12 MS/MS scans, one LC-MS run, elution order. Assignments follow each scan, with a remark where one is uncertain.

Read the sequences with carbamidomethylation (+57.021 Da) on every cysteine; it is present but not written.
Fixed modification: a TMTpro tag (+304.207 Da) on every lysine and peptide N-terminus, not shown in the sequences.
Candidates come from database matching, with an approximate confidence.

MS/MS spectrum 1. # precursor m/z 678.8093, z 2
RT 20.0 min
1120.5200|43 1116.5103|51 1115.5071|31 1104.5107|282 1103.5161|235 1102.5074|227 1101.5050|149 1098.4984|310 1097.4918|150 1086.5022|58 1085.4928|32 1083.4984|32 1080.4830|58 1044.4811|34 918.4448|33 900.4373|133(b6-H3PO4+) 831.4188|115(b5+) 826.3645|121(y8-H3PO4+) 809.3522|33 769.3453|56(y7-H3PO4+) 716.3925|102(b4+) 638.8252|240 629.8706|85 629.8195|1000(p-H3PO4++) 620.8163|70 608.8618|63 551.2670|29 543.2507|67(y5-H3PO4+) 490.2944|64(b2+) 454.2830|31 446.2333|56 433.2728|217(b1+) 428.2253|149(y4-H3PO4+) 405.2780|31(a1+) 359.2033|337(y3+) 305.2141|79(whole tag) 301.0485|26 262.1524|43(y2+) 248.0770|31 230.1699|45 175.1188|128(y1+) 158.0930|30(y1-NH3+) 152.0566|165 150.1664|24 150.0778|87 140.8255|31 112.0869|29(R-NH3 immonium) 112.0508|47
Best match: QGPEDS[Phospho]PSR, confident
Theoretical neutral mass: 1355.6043 Da; Explained intensity: 49%; Bond coverage: 7 of 8

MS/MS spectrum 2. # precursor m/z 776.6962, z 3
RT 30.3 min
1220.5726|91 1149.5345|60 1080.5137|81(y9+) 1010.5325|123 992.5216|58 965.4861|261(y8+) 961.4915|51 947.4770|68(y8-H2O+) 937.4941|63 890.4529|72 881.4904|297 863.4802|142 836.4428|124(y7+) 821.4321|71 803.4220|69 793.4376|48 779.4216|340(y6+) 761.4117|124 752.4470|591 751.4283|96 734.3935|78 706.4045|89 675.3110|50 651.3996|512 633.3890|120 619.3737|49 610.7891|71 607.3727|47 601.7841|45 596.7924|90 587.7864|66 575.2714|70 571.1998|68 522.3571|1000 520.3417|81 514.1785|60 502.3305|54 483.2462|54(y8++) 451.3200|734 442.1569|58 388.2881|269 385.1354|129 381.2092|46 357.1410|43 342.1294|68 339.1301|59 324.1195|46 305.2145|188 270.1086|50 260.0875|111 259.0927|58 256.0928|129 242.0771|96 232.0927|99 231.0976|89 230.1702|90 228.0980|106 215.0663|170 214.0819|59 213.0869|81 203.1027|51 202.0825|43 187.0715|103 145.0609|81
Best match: TS[Phospho]SMLEVDDEGGRMFLR at M+1, unlikely; or TSS[Phospho]MLEVDDEGGRMFLR at M+1, unlikely; or T[Phospho]SSMLEVDDEGGRMFLR at M+1, unlikely

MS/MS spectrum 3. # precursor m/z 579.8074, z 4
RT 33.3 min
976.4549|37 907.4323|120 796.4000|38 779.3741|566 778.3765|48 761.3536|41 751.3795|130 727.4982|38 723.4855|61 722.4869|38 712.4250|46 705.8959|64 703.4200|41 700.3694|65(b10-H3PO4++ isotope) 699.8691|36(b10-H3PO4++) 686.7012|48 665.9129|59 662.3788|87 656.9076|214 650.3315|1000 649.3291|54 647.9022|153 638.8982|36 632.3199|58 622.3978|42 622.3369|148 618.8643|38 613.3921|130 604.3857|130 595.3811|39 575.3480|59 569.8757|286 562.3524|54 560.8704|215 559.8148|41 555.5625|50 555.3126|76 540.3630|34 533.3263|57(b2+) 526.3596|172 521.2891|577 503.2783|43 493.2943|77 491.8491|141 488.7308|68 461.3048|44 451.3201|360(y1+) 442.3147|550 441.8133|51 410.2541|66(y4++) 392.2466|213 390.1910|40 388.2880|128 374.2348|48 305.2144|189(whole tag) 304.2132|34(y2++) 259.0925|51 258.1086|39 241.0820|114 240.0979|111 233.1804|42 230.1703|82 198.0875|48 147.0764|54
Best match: LDS[Phospho]QEPGRQTPDRK at M+1, unlikely; or LDSQEPGRQT[Phospho]PDRK at M+1, unlikely

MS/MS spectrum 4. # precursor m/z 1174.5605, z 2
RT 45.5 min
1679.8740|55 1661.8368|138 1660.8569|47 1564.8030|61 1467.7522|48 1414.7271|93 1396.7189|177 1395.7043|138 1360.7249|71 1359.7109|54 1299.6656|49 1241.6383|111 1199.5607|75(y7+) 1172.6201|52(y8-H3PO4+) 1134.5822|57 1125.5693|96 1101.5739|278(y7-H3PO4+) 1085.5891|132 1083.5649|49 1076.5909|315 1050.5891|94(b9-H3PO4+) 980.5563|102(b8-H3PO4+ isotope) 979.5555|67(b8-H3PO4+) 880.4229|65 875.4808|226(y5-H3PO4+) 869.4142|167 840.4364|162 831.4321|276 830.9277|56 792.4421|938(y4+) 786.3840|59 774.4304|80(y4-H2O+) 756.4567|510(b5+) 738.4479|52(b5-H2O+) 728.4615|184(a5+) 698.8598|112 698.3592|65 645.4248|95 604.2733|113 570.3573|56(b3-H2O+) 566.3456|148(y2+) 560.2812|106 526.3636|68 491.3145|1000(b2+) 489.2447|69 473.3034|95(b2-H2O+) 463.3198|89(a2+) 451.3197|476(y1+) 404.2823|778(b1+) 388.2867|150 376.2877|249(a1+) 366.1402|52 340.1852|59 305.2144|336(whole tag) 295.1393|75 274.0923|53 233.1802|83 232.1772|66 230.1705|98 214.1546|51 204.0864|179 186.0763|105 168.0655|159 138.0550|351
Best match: VSPPAPGS[Phospho]APET[Phospho]PEDK at M+1, confident
Theoretical neutral mass: 2346.1043 Da; Explained intensity: 56%; Bond coverage: 7 of 15

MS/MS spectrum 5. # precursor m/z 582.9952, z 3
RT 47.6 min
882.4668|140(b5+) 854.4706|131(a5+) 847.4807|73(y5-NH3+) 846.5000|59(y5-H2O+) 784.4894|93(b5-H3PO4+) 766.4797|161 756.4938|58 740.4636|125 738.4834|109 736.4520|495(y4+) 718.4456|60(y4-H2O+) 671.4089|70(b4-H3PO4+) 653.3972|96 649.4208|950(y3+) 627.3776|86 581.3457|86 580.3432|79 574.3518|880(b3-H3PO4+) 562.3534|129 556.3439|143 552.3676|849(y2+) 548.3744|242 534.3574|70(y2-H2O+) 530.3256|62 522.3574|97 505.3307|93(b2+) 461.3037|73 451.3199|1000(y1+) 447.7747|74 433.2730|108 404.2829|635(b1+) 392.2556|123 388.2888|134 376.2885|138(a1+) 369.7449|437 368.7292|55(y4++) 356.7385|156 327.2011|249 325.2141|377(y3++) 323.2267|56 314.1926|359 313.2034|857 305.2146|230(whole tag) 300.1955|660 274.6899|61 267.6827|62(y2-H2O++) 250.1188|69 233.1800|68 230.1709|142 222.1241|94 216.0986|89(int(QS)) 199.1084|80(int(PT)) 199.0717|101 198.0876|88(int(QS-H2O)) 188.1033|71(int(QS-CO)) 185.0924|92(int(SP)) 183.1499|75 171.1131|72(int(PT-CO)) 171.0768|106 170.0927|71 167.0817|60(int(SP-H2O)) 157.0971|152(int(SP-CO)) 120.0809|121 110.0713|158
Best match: VTS[Phospho]PLQSPTK at M+1, confident
Theoretical neutral mass: 1744.9621 Da; Explained intensity: 55%; Bond coverage: 7 of 9

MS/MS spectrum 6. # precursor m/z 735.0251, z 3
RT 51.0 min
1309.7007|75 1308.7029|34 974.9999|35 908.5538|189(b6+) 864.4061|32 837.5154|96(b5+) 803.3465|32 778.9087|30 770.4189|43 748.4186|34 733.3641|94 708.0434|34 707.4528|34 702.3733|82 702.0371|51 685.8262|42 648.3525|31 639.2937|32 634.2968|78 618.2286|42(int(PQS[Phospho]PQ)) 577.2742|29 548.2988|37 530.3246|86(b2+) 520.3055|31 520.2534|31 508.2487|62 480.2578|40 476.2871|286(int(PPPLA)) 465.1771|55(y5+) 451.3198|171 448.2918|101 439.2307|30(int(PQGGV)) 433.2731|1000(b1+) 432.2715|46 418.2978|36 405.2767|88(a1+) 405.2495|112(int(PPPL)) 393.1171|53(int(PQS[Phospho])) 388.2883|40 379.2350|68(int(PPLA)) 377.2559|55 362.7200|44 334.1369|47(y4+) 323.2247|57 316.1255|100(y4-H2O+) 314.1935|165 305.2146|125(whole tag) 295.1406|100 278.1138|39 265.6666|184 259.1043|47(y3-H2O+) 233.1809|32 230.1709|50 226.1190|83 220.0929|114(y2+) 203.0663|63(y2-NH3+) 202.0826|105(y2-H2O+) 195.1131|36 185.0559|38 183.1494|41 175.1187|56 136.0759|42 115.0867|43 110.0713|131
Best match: QPPPLAPQS[Phospho]PQGGVMGGSN, probable
Theoretical neutral mass: 2202.0465 Da; Explained intensity: 51%; Bond coverage: 7 of 18

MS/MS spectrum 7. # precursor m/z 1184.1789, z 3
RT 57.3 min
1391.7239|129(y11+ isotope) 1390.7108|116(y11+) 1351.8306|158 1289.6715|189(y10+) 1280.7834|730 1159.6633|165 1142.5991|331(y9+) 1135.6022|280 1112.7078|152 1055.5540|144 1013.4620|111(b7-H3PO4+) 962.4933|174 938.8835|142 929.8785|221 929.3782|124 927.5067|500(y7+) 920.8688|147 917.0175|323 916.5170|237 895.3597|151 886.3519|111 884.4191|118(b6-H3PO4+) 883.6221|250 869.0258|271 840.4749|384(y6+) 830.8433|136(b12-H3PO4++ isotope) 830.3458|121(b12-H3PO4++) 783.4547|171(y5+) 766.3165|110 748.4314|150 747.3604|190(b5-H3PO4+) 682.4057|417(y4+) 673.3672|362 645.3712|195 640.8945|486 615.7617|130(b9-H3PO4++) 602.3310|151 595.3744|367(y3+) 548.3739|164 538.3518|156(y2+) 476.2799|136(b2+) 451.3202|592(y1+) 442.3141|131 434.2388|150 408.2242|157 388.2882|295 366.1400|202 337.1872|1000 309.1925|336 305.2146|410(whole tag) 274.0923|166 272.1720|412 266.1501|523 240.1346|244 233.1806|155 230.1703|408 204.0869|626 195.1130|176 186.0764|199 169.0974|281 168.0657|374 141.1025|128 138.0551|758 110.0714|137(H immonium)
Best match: GNSS[Phospho]DHEGCWNEESWTFSQSGTSGSK at M+1, possible; or GNS[Phospho]SDHEGCWN[Deamidated]EESWTFSQSGTSGSK, unlikely; or GNS[Phospho]SDHEGCWNEESWTFSQSGTSGSK at M+1, unlikely

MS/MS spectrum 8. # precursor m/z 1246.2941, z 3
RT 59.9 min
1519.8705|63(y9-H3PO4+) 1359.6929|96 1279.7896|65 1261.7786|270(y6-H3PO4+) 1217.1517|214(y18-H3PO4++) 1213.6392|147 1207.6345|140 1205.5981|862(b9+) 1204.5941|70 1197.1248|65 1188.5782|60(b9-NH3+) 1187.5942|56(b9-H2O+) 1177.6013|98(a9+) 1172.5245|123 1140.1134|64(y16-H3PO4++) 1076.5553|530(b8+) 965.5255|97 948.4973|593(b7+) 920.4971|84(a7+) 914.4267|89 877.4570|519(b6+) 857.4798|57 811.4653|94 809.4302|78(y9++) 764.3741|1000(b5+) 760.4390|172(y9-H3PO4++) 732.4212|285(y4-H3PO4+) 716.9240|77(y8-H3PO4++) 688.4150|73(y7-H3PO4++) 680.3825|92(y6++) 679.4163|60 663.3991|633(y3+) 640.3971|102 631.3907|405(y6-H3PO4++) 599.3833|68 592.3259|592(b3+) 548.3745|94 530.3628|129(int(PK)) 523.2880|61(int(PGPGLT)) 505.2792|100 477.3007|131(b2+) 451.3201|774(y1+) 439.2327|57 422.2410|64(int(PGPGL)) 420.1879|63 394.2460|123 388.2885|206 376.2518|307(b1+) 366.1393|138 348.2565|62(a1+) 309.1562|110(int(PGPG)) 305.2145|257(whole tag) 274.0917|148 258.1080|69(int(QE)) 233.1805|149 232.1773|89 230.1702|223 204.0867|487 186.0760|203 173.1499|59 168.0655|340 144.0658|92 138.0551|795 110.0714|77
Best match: ATDGDLAQEPGPGLTFEDSGNPKS[Phospho]PDK at M+1, confident
Theoretical neutral mass: 3734.8498 Da; Explained intensity: 65%; Bond coverage: 12 of 26

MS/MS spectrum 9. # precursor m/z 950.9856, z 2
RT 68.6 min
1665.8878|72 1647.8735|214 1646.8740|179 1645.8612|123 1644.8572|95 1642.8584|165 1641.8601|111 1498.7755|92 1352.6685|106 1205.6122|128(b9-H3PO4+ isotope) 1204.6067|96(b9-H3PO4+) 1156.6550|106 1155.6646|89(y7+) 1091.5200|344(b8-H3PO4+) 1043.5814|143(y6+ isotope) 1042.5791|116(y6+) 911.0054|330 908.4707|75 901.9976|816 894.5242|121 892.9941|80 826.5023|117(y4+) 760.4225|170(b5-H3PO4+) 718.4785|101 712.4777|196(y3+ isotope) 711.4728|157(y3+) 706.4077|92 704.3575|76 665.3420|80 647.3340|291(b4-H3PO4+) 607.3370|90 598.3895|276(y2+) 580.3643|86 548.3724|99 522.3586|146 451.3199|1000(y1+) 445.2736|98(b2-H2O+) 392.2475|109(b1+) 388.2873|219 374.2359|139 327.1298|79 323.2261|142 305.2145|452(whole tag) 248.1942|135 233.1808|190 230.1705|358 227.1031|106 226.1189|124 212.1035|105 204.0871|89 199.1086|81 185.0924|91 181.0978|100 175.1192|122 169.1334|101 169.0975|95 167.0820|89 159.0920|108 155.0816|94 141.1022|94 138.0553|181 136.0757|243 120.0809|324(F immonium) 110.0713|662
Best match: SAS[Phospho]DLSEDLFK at M+1, possible; or S[Phospho]ASDLSEDLFK at M+1, unlikely

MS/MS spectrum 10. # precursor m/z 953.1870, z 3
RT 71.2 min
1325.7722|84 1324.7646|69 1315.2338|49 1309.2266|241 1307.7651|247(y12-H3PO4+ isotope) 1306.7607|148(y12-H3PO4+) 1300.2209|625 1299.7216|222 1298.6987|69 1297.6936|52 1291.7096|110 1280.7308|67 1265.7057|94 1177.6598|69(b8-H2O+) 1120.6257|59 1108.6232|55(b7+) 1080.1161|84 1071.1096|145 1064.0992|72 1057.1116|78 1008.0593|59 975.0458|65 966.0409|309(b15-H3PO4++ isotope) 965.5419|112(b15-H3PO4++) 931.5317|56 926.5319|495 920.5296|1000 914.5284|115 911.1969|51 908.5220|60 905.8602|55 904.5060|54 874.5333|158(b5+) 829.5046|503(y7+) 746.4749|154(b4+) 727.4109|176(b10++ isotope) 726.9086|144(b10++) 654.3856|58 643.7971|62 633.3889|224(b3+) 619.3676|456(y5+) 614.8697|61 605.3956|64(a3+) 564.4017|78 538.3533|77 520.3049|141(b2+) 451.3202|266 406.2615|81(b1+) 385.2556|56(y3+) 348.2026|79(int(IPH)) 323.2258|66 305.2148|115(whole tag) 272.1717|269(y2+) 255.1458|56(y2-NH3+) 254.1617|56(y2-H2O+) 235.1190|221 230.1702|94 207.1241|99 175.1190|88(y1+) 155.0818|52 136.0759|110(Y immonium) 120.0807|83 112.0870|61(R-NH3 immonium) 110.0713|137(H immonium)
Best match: TNILQYASTRPPTLS[Phospho]PIPHIPR at M+1, probable
Theoretical neutral mass: 2855.5384 Da; Explained intensity: 43%; Bond coverage: 12 of 21

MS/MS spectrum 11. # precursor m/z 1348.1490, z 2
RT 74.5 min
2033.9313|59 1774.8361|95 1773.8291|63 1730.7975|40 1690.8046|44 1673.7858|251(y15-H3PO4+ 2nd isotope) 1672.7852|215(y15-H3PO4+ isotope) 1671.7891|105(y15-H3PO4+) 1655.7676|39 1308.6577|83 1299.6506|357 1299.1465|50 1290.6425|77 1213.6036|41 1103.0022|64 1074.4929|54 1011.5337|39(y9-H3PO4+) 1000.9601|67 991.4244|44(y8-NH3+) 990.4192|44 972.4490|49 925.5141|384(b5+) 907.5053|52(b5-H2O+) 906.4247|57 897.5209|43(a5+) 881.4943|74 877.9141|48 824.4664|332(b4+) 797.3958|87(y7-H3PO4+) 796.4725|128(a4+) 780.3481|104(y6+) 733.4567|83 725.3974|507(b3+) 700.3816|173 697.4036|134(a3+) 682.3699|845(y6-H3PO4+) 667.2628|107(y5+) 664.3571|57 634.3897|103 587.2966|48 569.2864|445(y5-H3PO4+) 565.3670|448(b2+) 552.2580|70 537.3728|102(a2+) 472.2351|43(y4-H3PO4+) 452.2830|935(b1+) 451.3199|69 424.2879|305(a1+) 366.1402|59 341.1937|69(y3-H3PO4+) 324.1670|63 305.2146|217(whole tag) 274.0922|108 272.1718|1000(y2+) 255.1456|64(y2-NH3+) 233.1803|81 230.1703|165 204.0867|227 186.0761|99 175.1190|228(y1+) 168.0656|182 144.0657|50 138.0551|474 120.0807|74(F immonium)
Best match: FICVTPTTCSNTIDLPMS[Phospho]PR at M+1, probable
Theoretical neutral mass: 2693.2589 Da; Explained intensity: 68%; Bond coverage: 9 of 19

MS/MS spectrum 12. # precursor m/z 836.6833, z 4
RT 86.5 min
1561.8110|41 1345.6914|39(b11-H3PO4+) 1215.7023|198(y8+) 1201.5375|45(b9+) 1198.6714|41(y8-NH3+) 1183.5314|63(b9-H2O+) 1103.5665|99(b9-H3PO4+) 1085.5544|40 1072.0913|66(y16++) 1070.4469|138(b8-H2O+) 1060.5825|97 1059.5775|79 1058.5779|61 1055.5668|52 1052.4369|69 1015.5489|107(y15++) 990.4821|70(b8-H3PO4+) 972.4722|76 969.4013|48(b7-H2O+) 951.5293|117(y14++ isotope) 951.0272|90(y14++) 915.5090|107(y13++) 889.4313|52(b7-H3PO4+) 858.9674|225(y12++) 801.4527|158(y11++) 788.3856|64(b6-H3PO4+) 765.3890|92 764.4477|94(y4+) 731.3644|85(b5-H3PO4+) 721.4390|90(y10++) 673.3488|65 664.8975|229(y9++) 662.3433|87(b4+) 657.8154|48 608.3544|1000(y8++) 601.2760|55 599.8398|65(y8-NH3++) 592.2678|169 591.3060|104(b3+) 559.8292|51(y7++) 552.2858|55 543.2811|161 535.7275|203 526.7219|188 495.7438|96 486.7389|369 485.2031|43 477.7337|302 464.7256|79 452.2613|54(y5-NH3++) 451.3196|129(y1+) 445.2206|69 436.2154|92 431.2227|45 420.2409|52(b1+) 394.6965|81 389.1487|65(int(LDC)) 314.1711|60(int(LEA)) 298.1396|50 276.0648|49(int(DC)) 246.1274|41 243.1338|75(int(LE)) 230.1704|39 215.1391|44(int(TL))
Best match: DGNAS[Phospho]GTTLLEALDCILPPTRPTDK, confident
Theoretical neutral mass: 3342.7028 Da; Explained intensity: 59%; Bond coverage: 15 of 24

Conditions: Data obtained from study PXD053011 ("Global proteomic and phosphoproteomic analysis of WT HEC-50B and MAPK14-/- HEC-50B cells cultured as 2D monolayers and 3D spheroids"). The sample was taken from Homo sapiens. The study asks how 3D spheroid culture, which mimics malignant peritoneal effusion, changes the proteome and phosphoproteome of high grade endometrial carcinoma cells, and whether the kinase MAPK14 (p38a) is needed for these changes. Wild type and MAPK14 knockout HEC-50B cells were grown as 2D monolayers or 3D spheroids for 12 days in biological triplicate, then TMTpro 16plex labelled and pooled. These runs are the phosphopeptide-enriched fractions of the pooled plex. Experimental condition: strain: HEC-50B; material: cells; time: 12 days culture; extract: phosphopeptides (Fe-NTA enrichment); mixed conditions: wild type and MAPK14 knockout, 2D monolayer and 3D spheroid; fraction: 2. The proteins underwent trypsin digestion. MS instrument: Orbitrap Exploris 480 | fragmentation: HCD.